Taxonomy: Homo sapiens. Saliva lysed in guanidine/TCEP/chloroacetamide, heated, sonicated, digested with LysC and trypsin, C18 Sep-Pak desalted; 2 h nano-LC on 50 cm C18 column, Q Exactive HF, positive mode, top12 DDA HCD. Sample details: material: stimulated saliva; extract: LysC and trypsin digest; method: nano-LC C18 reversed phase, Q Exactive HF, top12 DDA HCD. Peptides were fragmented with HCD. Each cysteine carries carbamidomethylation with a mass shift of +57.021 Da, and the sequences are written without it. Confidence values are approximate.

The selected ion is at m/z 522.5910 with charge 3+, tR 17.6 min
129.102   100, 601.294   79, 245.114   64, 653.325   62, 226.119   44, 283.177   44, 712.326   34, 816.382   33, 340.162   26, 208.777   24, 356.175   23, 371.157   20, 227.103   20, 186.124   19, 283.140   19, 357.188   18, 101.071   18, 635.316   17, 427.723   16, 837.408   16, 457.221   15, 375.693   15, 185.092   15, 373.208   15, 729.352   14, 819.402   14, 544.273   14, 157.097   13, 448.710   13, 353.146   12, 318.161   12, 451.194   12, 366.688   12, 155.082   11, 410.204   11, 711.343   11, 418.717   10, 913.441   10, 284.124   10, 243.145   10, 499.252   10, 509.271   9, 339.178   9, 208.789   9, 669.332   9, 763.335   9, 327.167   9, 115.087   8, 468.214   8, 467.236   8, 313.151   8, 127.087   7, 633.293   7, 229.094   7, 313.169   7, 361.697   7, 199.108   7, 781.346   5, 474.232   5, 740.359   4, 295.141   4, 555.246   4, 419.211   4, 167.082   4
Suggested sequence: PGKPEGSPSQGGNKPQ[+0.9840] [0.98]
Elemental formula: C65H104N20O25; Calculated monoisotopic mass: 1564.7481 Da; Precursor mass error: +1.9 ppm; Intensity explained: 64%; Backbone bonds with an ion: 10 of 15; Neutral mass: 1564.751 Da
Ion assignments: 601.294 (y6) | 245.114 (y2) | 653.325 (b7) | 283.177 (b3) | 712.326 (y7-NH3) | 816.382 (y8) | 371.157 (int. PEGS) | 227.103 (y2-H2O) | 186.124 (int. GK) | 357.188 (int. GGNK) | 101.071 (Q immonium) | 635.316 (b7-H2O) | 837.408 (b9) | 457.221 (y9++) | 375.693 (b8++) | 185.092 (int. SP) | 373.208 (y3) | 729.352 (y7) | 819.402 (b9-H2O) | 544.273 (y5) | 157.097 (int. SP-CO) | 448.710 (y9-NH3++) | 318.161 (b7-H2O++) | 366.688 (b8-H2O++) | 155.082 (b2) | 410.204 (b9-H2O++) | 913.441 (y9) | 284.124 (int. PEG) | 243.145 (int. NK) | 509.271 (b5) | 327.167 (b7++) | 313.151 (int. PSQ) | 127.087 (a2) | 633.293 (y13-H2O++) | 229.094 (int. GGN) | 474.232 (b10-H2O++) | 295.141 (int. PSQ-H2O) | 419.211 (b9++) | 167.082 (int. SP-H2O)